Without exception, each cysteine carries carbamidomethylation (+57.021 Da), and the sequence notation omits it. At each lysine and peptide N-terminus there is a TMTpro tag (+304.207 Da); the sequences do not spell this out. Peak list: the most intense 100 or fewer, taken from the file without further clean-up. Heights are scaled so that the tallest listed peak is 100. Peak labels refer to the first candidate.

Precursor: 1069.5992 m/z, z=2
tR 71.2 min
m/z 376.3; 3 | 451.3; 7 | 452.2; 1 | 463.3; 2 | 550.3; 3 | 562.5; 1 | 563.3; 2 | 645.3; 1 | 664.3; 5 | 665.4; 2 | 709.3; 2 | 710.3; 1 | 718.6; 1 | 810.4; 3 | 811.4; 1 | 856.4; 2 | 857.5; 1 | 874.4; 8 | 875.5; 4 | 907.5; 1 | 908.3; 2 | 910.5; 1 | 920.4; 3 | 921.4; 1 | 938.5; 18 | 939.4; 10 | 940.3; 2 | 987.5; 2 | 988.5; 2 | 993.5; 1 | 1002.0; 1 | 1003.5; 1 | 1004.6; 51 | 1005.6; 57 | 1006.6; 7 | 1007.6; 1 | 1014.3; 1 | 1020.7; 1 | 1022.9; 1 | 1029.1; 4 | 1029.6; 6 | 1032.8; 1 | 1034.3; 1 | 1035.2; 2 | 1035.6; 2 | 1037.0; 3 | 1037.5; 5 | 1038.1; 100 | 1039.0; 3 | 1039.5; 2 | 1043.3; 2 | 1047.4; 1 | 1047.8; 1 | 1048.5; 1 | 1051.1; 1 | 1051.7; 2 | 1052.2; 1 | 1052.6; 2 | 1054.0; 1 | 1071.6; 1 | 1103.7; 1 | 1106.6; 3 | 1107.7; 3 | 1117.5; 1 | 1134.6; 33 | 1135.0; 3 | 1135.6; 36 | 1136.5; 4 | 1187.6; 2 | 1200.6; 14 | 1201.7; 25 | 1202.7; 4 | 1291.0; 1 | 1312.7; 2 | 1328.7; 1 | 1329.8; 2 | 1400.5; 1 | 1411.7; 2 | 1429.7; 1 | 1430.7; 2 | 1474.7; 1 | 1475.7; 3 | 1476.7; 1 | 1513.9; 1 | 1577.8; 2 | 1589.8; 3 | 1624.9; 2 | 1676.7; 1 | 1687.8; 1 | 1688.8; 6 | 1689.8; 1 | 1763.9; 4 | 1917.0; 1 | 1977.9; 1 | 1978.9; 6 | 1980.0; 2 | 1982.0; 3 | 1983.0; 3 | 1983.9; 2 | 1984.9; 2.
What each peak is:
mz,ion
451.3,y1
550.3,y2
664.3,y3
1004.6,y6
1200.6,y8
376.3,b1
463.3,b2
709.3,b4
810.4,b5
938.5,b6
1134.6,b8
987.5,y6-NH3
920.4,b6-H2O
1106.6,a8
452.2,y1 iso1
665.4,y3 iso1
710.3,b4 iso1
811.4,b5 iso1
939.4,b6 iso1
988.5,y6-NH3 iso1
Potential peptides:
  ASVM[Oxidation]TQPVPGWNVK | near certain
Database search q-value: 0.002
Protein match: Conserved membrane protein in copper uptake, YcnI (KY5_3980, A0A291QBQ3)
Residues: 72-85
Protein's organism: Streptomyces formicae
Residues the ladder does not order: V3-M4, P7-V8, P9-W11

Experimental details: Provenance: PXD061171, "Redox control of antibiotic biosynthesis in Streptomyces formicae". The sample originates from Streptomyces formicae. Conditions of this sample: material: whole-cell biomass; medium: SFM agar; time: 5 days growth. Proteins were cut into peptides with trypsin. Instrument used: Orbitrap Eclipse. Fragmentation used: CID. Fragment m/z values are accurate only to about 0.5.